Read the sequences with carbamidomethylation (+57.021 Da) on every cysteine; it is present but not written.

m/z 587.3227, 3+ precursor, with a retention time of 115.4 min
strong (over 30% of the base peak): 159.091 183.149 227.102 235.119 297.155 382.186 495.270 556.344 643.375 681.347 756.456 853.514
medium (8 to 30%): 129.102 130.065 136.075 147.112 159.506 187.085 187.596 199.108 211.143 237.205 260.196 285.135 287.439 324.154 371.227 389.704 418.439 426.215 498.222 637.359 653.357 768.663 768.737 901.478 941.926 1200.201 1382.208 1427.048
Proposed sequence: PHFLWPEPLSPAQLK
Confidence: 99%
PTMs: none
Formula: C86H126N20O20
Calculated monoisotopic mass: 1758.9457 Da
Error: +0.3 ppm
Matched intensity: 70%
Cleavages seen: 11 of 14
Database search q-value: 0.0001
Assignments: 129.10: y1-H2O | 147.11: y1 | 159.09: Imm-W | 183.15: int(PL-CO) | 199.11: int(PE-CO) | 211.14: int(PL) | 227.10: int(PE) | 235.12: b2 | 260.20: y2 | 285.14: int(HF) | 297.16: int(PAQ) | 324.15: int(PEP) | 371.23: y3-NH3 | 382.19: b3 | 389.70: b6^2 | 495.27: b4 | 556.34: y5 | 643.38: y6 | 653.36: a5 | 681.35: b5 | 756.46: y7 | 853.51: y8

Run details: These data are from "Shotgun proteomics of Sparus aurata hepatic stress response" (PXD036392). Sample: Sparus aurata. Enzymatic digestion was performed using trypsin. The experiment used Q Exactive as its mass spectrometer.